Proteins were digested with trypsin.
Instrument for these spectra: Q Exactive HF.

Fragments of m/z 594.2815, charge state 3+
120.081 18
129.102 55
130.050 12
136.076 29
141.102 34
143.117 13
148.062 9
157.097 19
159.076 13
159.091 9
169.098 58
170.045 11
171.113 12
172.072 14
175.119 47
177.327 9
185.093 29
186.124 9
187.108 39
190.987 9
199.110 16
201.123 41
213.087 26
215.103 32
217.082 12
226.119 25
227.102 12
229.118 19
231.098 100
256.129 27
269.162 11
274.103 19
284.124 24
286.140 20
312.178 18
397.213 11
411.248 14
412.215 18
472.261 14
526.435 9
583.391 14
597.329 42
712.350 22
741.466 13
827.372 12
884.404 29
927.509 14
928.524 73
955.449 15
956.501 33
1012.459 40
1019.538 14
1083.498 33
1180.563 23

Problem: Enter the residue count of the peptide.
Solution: Length: 17 residues.

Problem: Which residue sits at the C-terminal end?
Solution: Arginine (R).

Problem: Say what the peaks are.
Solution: 175.119 -> y1+, 312.178 -> y2+, 411.248 -> y3+, 597.329 -> y4+, 712.350 -> y5+, 827.372 -> y6+, 884.404 -> y7+, 955.449 -> y8+, 1012.459 -> y9+, 1083.498 -> y10+, 1180.563 -> y11+, 215.103 -> b2+, 187.108 -> a2+, 226.119 -> internal PAG, 274.103 -> internal GDT, 286.140 -> internal DLG, 159.091 -> Imm-W

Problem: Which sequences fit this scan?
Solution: VDLGDTPAGAGDDWVHR
Posterior probability: 99%
Alternatives: none in contention

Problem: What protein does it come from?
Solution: Bifunctional nitrilase/nitrile hydratase NIT4A (IFM46972_00895, A0A8H3RH59, Aspergillus udagawae), residues 79 to 95; number of other genes with the same peptide: 4.